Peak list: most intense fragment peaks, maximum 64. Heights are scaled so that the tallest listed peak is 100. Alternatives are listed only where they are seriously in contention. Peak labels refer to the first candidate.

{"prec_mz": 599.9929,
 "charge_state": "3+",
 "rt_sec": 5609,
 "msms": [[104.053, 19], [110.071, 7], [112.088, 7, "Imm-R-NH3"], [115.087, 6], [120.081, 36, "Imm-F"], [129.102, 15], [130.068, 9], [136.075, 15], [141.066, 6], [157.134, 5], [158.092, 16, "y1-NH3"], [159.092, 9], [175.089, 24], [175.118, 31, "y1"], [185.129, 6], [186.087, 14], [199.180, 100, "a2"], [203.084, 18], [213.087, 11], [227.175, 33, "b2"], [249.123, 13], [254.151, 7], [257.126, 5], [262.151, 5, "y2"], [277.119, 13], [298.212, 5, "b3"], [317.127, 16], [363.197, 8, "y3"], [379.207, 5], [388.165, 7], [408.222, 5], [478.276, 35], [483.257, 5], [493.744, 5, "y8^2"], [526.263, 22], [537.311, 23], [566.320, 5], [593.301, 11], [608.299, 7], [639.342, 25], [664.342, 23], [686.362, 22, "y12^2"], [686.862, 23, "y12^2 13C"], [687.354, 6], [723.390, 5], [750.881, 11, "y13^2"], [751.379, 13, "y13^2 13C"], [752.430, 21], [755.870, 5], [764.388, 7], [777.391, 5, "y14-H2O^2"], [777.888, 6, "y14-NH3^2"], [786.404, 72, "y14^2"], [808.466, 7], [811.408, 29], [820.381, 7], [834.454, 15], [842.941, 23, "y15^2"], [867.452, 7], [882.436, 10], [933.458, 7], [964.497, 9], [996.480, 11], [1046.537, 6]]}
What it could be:
1. LLAESGIKPDILFTSR and a potassium ion in place of a proton (+37.956 Da), position not fixed by the fragments	probable, 90%
Protein: phosphoglycerate mutase (2,3-diphosphoglycerate-dependent) (DASC09_027150, A0AAV5QM16)
Protein positions: 43-58
Neutral mass: 1796.957 Da

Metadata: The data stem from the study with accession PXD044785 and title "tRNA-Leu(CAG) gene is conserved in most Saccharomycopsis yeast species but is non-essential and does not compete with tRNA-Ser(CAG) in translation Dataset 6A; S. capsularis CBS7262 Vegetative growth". This sample is of Saccharomycopsis capsularis origin. Recorded for this sample: strain: CBS7262; material: cells; time: vegetative growth, 3 days; medium: YPD agar. Proteins were proteolysed with trypsin. Instrument used: Q Exactive. Fragmentation used: HCD.